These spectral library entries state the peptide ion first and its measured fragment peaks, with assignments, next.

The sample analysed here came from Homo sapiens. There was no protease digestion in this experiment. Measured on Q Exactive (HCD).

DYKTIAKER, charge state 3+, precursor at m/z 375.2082
119.05;6
120.08;5
123.04;4
129.10;85
130.09;11
136.08;90 <Imm-Y>
147.04;5
147.11;6
165.05;26
173.13;4
175.11;5
175.12;25 <y1+>
182.08;33
183.11;5
187.14;11
195.09;4
208.12;6 <y3-NH3++>
215.14;5
251.10;52 <a2+>
252.15;10 <y4++>
286.17;5 <internal-TIA>
292.16;5
304.16;22 <y2+>
307.67;4
330.86;5
336.87;50 <y8+++>
341.19;6
351.19;6
354.89;5
359.22;14 <y6++>
369.21;4 <p-H2O+++>
369.53;9 <p-NH3+++>
369.57;7
384.23;19
401.71;50
406.70;5
407.19;4 <b3+>
412.27;7
414.75;10 <y7-NH3++>
415.22;4
415.71;100
423.26;38 <y7++>
432.26;29 <y3+>
448.28;8
449.25;9
455.31;6
458.25;34
461.80;21
472.25;16
483.30;11
484.31;11
490.23;5 <b4-H2O+>
498.80;5
503.29;41 <y4+>
503.81;6
504.79;9 <y8++>
508.24;9 <b4+>
509.79;6
512.32;38
551.33;11
552.33;17
616.38;23 <y5+>
699.41;5 <y6-H2O+>
717.42;25 <y6+>
P(correct): 0.99

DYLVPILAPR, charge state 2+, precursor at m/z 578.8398
129.10;32
133.09;4
136.08;6 <Imm-Y>
141.10;2 <internal-AP-CO>
169.10;1 <internal-AP>
169.13;1 <internal-VP-CO>
177.11;1
183.15;4 <internal-PI-CO>
185.16;2
197.13;1 <internal-VP>
200.14;1
201.12;1
211.14;3 <internal-PI>
226.15;2
240.13;1
251.10;26 <a2+>
255.15;4 <y2-NH3+>
272.17;2 <y2+>
279.10;53 <b2+>
324.23;2 <internal-PIL>
326.18;1 <y3-NH3+>
333.72;8 <y6++>
343.21;2 <y3+>
347.16;1
364.19;2 <a3+>
392.18;29 <b3+>
393.30;1
394.31;6
395.27;2 <internal-PILA>
411.31;3
412.32;13
456.29;6 <y4+>
491.25;1 <b4+>
501.28;1
561.37;6
569.38;3 <y5+>
649.40;1 <y6-NH3+>
666.37;1
666.43;100 <y6+>
765.50;12 <y7+>
878.58;8 <y8+>
P(correct): 0.99

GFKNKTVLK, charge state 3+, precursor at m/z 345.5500
110.07;6
120.08;75 <Imm-F>
123.12;3
129.10;100 <y1-H2O+>
130.09;31 <y1-NH3+>
132.10;3
136.08;12
147.11;40 <y1+>
155.12;3
162.08;3
170.12;4
173.13;11 <internal-TV-CO>
177.10;79 <a2+>
183.11;3 <internal-TV-H2O>
185.16;6
201.12;8 <internal-TV>
205.10;8 <b2+>
221.65;4 <y4-H2O++>
226.12;6
242.19;3 <y2-H2O+>
243.15;9 <internal-KN>
244.17;3
251.15;4
259.66;3
260.20;26 <y2+>
279.16;3 <b5-H2O++>
284.15;4
299.49;3
307.67;7
308.17;4
308.50;9
323.84;3
326.54;12 <y8+++>
329.69;4 <b6-H2O++>
333.19;3 <b3+>
333.87;4
338.69;6 <b6++>
339.55;6 <p-H2O+++>
339.88;9 <p-NH3+++>
351.73;4 <y6++>
354.21;5
357.22;4
359.27;16 <y3+>
363.05;6
371.24;9 <internal-KNK>
374.23;5
406.77;5 <y7-H2O++>
407.26;12 <y7-NH3++>
415.78;21 <y7++>
428.71;4
430.77;3
436.26;3
437.76;4
442.30;3 <y4-H2O+>
447.23;7 <b4+>
460.31;12 <y4+>
514.34;3
558.30;3 <b5-NH3+>
571.35;4
575.33;4 <b5+>
588.41;3 <y5+>
667.42;4
684.44;6 <y6-H2O+>
702.45;10 <y6+>
P(correct): 0.99

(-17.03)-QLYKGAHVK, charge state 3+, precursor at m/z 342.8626
110.07;31 <Imm-H>
114.09;6
120.08;7
129.07;7
129.10;100 <y1-H2O+>
130.09;29 <y1-NH3+>
132.10;21
136.08;66 <Imm-Y>
141.14;7
147.11;27 <y1+>
175.12;6
183.11;9
192.12;9 <y3++>
197.01;7
197.13;35 <a2+>
201.12;6
216.10;14
226.08;12
229.12;6
231.10;9
237.13;7
244.09;31
246.18;9 <y2+>
256.15;10 <y5++>
266.12;7 <internal-GAH>
284.12;24
287.09;8
305.70;8
305.84;9
308.12;9
311.69;9 <y6-NH3++>
312.22;10
314.21;12
320.20;10 <y6++>
321.55;8
325.15;12
326.13;22
334.22;9
336.88;12
344.98;8
348.22;13
365.19;6 <internal-GAHV>
377.76;9
383.24;7 <y3+>
383.76;16
391.26;9
391.76;13
397.75;11
401.73;10 <y7++>
414.25;6
427.29;27
432.24;6
435.25;16
440.75;6
441.24;8
441.29;23
449.25;11
449.75;11
449.80;8
450.30;13
456.26;8
458.26;8
470.26;6
511.30;26 <y5+>
P(correct): 0.99